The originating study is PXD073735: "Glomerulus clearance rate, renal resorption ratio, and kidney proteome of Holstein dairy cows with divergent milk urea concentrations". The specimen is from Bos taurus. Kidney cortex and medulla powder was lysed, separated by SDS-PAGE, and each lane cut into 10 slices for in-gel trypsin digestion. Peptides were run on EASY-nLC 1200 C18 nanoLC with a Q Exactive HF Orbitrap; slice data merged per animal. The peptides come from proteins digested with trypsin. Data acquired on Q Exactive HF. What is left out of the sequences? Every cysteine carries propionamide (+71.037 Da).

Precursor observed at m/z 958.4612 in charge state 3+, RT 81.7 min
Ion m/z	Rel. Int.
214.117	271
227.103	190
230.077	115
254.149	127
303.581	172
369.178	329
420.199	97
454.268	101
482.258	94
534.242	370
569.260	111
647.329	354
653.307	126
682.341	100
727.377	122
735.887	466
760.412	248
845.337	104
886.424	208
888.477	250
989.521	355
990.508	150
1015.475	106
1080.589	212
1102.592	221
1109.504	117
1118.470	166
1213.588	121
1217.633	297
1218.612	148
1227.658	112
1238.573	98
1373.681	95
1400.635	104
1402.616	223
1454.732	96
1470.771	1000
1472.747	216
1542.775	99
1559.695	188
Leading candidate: unidentified
Observed mass: 2872.362 Da